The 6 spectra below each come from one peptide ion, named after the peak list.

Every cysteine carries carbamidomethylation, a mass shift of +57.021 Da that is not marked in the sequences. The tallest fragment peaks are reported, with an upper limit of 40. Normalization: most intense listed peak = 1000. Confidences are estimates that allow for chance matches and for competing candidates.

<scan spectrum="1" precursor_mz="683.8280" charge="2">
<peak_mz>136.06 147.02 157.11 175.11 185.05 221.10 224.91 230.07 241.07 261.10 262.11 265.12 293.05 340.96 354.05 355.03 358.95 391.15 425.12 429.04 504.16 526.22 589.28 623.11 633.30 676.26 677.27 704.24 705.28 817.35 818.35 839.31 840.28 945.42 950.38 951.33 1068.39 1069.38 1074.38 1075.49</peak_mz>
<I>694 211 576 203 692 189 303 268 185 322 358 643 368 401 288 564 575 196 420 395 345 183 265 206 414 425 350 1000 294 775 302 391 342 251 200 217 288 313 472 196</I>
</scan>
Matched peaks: y1 = 175.11, y2 = 262.11, y3 = 391.15, y4 = 504.16, y5 = 633.30, y6 = 704.24, y7 = 817.35, y8 = 945.42, y9 = 1074.38, b2 = 293.05, y1-18 = 157.11, a2 = 265.12, y6+i = 705.28, y7+i = 818.35, y9+i = 1075.49
First choice: YEEQLAELESR
Assignment confidence: secure, 99%
Monoisotopic mass: 1365.6412 Da
Precursor error: +0.2 ppm
Share of listed intensity explained: 42%
Order taken from the database: Y1-E2

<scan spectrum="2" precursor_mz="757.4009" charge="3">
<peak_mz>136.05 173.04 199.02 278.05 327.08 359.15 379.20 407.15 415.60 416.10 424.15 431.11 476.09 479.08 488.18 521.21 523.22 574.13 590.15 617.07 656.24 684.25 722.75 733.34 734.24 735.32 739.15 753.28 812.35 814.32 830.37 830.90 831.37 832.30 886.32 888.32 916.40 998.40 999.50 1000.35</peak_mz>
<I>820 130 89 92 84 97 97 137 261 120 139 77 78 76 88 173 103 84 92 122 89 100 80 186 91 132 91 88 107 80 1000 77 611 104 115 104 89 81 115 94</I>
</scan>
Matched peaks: y3 = 424.15, y4 = 523.22, y6 = 733.34, y7 = 830.37, y7^2 = 415.60, b9 = 753.28, b10 = 916.40, b12^2 = 590.15, y3-17 = 407.15, y7-18 = 812.35, b9-18 = 735.32, a2 = 173.04, imm. Y = 136.05, y6+i = 734.24
First choice: TVGNGPAVGYVYYVPPIVNYK
Assignment confidence: probable, 90%
Monoisotopic mass: 2269.1783 Da
Precursor error: +1.1 ppm
Share of listed intensity explained: 53%
Order taken from the database: T1-G9, V11-Y12, Y13-V14, P16-I17, N19-K21

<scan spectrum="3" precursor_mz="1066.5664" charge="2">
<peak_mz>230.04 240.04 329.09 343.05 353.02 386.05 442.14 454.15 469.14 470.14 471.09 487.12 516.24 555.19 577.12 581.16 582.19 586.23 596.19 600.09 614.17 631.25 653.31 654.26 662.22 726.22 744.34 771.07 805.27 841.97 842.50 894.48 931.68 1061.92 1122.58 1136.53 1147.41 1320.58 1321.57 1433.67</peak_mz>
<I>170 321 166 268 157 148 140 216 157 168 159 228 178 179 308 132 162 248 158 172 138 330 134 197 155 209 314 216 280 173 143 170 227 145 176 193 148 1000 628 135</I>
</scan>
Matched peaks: y4 = 516.24, y5 = 631.25, y6 = 744.34, y9 = 1136.53, y11 = 1320.58, y12 = 1433.67, b6 = 586.23, y5-17 = 614.17, b3-18 = 240.04, b5-17 = 454.15, a3 = 230.04, a4 = 329.09, y11+i = 1321.57
First choice: VTGVNDILPSTYQIDQQIK
Assignment confidence: probable, 90%
Monoisotopic mass: 2131.1161 Da
Precursor error: +1.0 ppm
Share of listed intensity explained: 45%
Order taken from the database: V1-D6, P9-S10, T11-Q13, Q16-K19

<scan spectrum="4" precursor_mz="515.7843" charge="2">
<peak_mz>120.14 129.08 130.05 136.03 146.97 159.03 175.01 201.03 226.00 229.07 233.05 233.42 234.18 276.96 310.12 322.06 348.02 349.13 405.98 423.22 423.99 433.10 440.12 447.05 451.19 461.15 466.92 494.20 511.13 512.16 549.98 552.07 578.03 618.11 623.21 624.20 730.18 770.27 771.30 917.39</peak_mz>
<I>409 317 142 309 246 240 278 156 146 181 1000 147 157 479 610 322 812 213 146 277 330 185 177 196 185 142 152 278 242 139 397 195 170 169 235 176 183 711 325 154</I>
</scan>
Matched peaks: y1 = 146.97, y2 = 310.12, y3 = 423.22, y4 = 494.20, y5 = 623.21, y6 = 770.27, y7 = 917.39, y1-18 = 129.08, a2 = 233.05, imm. F = 120.14, imm. Y = 136.03, y6+i = 771.30
First choice: LFFEAIYK
Assignment confidence: secure, 99%
Monoisotopic mass: 1029.5535 Da
Precursor error: +0.5 ppm
Share of listed intensity explained: 43%
Order taken from the database: none

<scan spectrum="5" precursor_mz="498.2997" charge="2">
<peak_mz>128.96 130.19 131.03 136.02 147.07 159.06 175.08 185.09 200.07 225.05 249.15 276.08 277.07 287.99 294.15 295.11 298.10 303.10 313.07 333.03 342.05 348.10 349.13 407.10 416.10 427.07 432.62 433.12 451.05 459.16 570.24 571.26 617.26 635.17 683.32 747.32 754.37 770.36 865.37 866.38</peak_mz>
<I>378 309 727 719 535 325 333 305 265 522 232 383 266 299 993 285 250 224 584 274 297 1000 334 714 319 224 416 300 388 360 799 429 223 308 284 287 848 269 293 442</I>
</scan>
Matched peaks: y1 = 147.07, y2 = 294.15, y3 = 407.10, y4 = 570.24, y5 = 683.32, y5^2 = 342.05, y6 = 754.37, b3 = 313.07, y1-18 = 128.96, y2-18 = 276.08, y7-17 = 865.37, b2-17 = 225.05, imm. Y = 136.02
First choice: IQALYLFK
Assignment confidence: secure, 99%
Monoisotopic mass: 994.5852 Da
Precursor error: -0.3 ppm
Share of listed intensity explained: 44%
Order taken from the database: I1-Q2

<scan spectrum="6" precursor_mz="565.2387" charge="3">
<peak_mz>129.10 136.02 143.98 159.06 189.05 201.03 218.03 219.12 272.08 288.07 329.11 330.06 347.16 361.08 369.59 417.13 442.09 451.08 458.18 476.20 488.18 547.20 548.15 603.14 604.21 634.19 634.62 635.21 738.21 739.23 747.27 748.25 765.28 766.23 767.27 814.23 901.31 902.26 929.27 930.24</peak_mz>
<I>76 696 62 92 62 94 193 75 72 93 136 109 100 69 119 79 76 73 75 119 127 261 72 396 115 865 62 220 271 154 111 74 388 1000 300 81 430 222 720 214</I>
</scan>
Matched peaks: y2 = 218.03, y3 = 347.16, y4 = 476.20, y5 = 547.20, y6 = 634.19, y7 = 765.28, b4 = 488.18, b5 = 603.14, b6 = 766.23, b7 = 929.27, y1-18 = 129.10, y2-17 = 201.03, y3-18 = 329.11, y4-18 = 458.18, y7-18 = 747.27, a2 = 189.05, a6 = 738.21, imm. Y = 136.02, y5+i = 548.15, b5+i = 604.21, b6+i = 767.27, b7+i = 930.24
First choice: DTDRDYYMSAEEAK
Assignment confidence: secure, 99%
Monoisotopic mass: 1692.6937 Da
Precursor error: +0.3 ppm
Share of listed intensity explained: 75%
Order taken from the database: D1-R4, A13-K14

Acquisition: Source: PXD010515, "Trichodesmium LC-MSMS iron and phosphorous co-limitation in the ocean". The sample material stems from Trichodesmium erythraeum IMS101. Experimental condition: strain: IMS101. The sample was digested using trypsin. Acquired on Orbitrap Fusion. The fragment scans are low resolution (about ±0.5 m/z).